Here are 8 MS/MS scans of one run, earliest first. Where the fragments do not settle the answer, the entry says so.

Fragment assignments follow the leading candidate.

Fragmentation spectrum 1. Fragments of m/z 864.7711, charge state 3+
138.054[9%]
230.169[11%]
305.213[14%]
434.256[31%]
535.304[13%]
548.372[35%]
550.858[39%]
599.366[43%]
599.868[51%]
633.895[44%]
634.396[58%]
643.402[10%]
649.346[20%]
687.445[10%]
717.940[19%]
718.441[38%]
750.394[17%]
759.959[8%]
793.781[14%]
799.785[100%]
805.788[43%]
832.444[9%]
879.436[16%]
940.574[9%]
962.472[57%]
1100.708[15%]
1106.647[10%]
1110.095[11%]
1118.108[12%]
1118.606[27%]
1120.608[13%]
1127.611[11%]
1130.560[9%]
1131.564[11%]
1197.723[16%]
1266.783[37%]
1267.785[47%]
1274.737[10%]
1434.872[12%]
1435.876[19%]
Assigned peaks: tag ion 305.21, b1 434.26, b2 535.30, y2 548.37, y7^2 550.86, y9-H3PO4^2 633.90, y9-H3PO4^2+i 634.40, b3 649.35, y3-NH3 687.45, y11-H3PO4^2 717.94, b4 750.39, b5 879.44, b6-H3PO4 962.47, y7 1100.71, b8-H3PO4 1130.56, b8-H3PO4+i 1131.56, y9-H3PO4 1266.78, y9-H3PO4+i 1267.79, y11-H3PO4 1434.87, y11-H3PO4+i 1435.88
Peptide matches:
  [TMTpro]-ETNTET[Phospho]PAPS[Phospho]PTVVRPK[TMTpro] | 0.99
Monoisotopic mass: 2591.2894 Da
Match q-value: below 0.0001
Protein match: Protein KIBRA (WWC1, Q8IX03)

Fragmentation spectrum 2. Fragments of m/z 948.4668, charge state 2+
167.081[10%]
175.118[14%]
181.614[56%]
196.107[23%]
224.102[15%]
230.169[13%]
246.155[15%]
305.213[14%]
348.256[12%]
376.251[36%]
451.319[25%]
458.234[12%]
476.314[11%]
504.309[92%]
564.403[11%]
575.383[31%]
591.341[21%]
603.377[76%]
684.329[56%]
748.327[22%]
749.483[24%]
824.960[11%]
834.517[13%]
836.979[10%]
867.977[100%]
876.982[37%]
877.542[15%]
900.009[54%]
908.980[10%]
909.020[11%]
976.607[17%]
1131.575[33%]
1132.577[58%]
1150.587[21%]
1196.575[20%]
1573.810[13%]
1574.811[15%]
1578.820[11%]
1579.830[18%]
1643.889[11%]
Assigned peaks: y1 175.12, y2 246.16, tag ion 305.21, a1 348.26, b1 376.25, y4-CH4SO 458.23, a2 476.31, b2 504.31, a3 575.38, b3 603.38, y6-CH4SO 684.33, y6 748.33, b8-NH3 1131.58
Peptide matches:
  [TMTpro]-AQVPGPLT[Phospho]PEM[Oxidation]EAR | 0.90
Monoisotopic mass: 1894.9185 Da
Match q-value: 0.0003
Protein match: tRNA endonuclease ANKZF1 (ANKZF1, Q9H8Y5)

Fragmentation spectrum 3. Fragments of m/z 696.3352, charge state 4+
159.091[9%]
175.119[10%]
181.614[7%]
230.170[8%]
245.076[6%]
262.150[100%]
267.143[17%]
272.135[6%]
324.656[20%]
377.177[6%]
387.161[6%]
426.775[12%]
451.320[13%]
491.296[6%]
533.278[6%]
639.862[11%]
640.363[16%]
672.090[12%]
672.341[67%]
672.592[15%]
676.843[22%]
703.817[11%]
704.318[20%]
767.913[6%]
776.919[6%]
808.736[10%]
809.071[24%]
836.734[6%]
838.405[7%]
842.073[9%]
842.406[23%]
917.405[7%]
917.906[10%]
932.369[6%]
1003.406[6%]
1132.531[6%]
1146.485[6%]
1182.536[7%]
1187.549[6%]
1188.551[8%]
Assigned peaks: imm(W) 159.09, y1 175.12, y2 262.15, y4^2 267.14, y5^2 324.66, y3 377.18, DDR internal 387.16, b2^2 426.78, b3^2 491.30, y4 533.28, b6-H3PO4^2 639.86, b6-H3PO4^2+i 640.36, y12^2 703.82, y8-NH3 932.37, y9-NH3 1003.41
Peptide matches:
  [TMTpro]-K[TMTpro]DELS[Phospho]DWSLAGEDDRDSR | 0.90
Monoisotopic mass: 2781.3104 Da
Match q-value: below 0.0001
Protein match: RNA-binding protein FXR1 (FXR1, P51114)

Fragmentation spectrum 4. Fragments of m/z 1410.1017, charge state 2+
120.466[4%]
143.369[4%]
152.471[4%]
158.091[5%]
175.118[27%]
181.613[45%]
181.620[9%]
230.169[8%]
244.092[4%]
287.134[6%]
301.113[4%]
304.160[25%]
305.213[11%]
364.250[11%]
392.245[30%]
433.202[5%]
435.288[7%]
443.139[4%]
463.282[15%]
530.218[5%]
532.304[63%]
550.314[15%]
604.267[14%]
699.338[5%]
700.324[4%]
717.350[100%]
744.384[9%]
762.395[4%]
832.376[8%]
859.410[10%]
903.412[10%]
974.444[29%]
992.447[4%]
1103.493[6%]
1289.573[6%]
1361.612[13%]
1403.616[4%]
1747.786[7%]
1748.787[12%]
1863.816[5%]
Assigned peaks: y1-NH3 158.09, y1 175.12, NE internal 244.09, y2-NH3 287.13, GNE internal 301.11, y2 304.16, tag ion 305.21, a1 364.25, b1 392.25, y3 433.20, a2 435.29, PDDD internal 443.14, b2 463.28, y4-NH3 530.22, b3-H2O 532.30, b3 550.31, y5 604.27, y6-H2O 699.34, y6-NH3 700.32, y6 717.35, b5-H2O 744.38, b5 762.40, y7 832.38, b6-H2O 859.41, y8 903.41, y9 974.44, b7 992.45, y10 1103.49, y11 1289.57, y12 1403.62
Peptide matches:
  [TMTpro]-SASPDDDLGS[Phospho]SNWEAADLGNEER | 0.50
  [TMTpro]-SASPDDDLGSS[Phospho]NWEAADLGNEER | 0.40
  [TMTpro]-SAS[Phospho]PDDDLGSSNWEAADLGNEER | 0.10
Same sequence; the site is what is uncertain.
Protein match: Small acidic protein (SMAP, O00193)

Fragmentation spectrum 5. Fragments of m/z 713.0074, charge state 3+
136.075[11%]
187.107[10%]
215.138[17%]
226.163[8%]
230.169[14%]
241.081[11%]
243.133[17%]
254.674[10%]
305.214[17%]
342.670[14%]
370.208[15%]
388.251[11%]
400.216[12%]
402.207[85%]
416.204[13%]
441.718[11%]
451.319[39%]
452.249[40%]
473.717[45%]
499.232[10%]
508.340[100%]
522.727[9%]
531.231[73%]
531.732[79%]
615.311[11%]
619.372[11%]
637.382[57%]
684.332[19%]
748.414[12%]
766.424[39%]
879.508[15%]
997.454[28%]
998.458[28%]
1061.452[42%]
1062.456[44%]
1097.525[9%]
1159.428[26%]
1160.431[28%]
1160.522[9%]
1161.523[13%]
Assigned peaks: imm(Y) 136.08, LE-CO internal 215.14, y1^2 226.16, LE internal 243.13, y2^2 254.67, tag ion 305.21, y1 451.32, b1 452.25, y2 508.34, b2 615.31, y3-H2O 619.37, y3 637.38, b3-H3PO4 684.33, y4-H2O 748.41, y4 766.42, y5 879.51, b6-H3PO4 1061.45, b6-H3PO4+i 1062.46, b6 1159.43, b6+i 1160.43, b7-H3PO4 1160.52
Peptide matches:
  [TMTpro]-M[Oxidation]YS[Phospho]FDDVLEEGK[TMTpro] | 0.99
Monoisotopic mass: 2135.9983 Da
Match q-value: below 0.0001
Protein match: LIM domain only protein 7 (LMO7, Q8WWI1)

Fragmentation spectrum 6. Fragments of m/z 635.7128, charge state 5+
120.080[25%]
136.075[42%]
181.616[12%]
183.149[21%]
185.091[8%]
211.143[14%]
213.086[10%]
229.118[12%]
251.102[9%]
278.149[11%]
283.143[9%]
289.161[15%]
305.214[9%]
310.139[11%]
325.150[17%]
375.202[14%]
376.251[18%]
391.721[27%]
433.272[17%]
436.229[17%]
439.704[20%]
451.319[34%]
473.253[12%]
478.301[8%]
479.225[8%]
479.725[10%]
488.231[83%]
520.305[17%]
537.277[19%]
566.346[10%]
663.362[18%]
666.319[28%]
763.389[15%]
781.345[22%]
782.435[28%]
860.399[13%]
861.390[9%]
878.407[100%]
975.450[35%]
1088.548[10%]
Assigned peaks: imm(F) 120.08, PI-CO internal 183.15, PS internal 185.09, PI internal 211.14, DP internal 213.09, y3 289.16, tag ion 305.21, PPD internal 310.14, y6-NH3^2 325.15, b1 376.25, b2 433.27, y4 436.23, y8^2 439.70, y9-H2O^2 479.23, y9^2 488.23, b3 520.31, y5 537.28, y6 666.32, b5 763.39, y7 781.35, b6-H2O 860.40, b6-NH3 861.39, b6 878.41, y9 975.45, b8 1088.55
Peptide matches:
  [TMTpro]-AGSNEDPILAPSGT[Phospho]PPPTIPPDETFGGR | 0.55
  [TMTpro]-AGSNEDPILAPS[Phospho]GTPPPTIPPDETFGGR | 0.25
  [TMTpro]-AGSNEDPILAPSGTPPPT[Phospho]IPPDETFGGR | 0.10
Same sequence; the site is what is uncertain.
Protein match: Proline-, glutamic acid- and leucine-rich protein 1 (PELP1, Q8IZL8)

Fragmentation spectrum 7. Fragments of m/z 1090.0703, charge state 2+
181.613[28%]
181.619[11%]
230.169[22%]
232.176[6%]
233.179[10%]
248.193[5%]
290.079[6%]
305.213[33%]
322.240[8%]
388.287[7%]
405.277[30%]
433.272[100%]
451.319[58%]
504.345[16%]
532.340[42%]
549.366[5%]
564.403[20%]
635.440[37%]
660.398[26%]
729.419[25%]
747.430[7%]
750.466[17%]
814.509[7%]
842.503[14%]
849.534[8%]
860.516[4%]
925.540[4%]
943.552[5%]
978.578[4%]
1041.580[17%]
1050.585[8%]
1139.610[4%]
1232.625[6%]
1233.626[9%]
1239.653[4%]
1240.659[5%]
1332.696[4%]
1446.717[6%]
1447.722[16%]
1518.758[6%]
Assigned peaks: C[Carbamidomethyl]E internal 290.08, tag ion 305.21, a1 405.28, b1 433.27, y1 451.32, a2 504.35, b2 532.34, y2 564.40, y3 635.44, b3 660.40, b4-H2O 729.42, b4 747.43, y4 750.47, b5-H2O 842.50, y5 849.53, b5 860.52, b6-H3PO4 943.55, y6 978.58, b8-H3PO4 1232.63, b10-H3PO4 1446.72
Peptide matches:
  [TMTpro]-QVQSLT[Phospho]C[Carbamidomethyl]EVDALK[TMTpro] | 0.80
  [TMTpro]-QVQS[Phospho]LTC[Carbamidomethyl]EVDALK[TMTpro] | 0.20
Same sequence; the site is what is uncertain.
Protein match: Vimentin (VIM, P08670)

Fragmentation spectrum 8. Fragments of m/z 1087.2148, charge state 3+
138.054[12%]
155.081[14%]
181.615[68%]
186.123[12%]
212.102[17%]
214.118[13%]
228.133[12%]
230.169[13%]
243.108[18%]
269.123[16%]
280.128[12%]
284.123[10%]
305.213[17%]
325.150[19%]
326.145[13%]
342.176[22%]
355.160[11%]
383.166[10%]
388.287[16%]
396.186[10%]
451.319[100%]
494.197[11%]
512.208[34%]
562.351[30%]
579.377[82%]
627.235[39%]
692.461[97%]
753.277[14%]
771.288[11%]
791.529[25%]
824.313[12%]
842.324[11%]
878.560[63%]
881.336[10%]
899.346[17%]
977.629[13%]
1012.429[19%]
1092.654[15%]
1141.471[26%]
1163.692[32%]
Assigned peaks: PG internal 155.08, NV-CO internal 186.12, PGG internal 212.10, NV internal 214.12, VQ internal 228.13, QN internal 243.11, PGGG internal 269.12, EPG internal 284.12, tag ion 305.21, PGGGG internal 326.15, VQN internal 342.18, PGGGGG internal 383.17, y1 451.32, y2-NH3 562.35, y2 579.38, y3 692.46, y4 791.53, y5 878.56, y6 977.63, y7 1092.65, y8 1163.69
Peptide matches:
  [Acetyl]-SEPGGGGGEDGSAGLEVSAVQNVADVSVLQK[TMTpro] | 0.90
Monoisotopic mass: 3258.6176 Da
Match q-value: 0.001
Protein match: Cytoplasmic dynein 1 heavy chain 1 (DYNC1H1, Q14204)

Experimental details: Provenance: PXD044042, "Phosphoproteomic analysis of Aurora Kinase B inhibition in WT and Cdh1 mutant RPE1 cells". The sample comes from Homo sapiens. The study asks how inhibition of Aurora kinase B with barasertib changes protein phosphorylation in wild-type and Cdh1 mutant RPE1 cells. Conditions were multiplexed with TMT16 labelling, and phosphopeptides were enriched and analysed; both runs hold the pooled labelled mix. Digestion enzyme: trypsin. Instrument: Orbitrap Eclipse, HCD.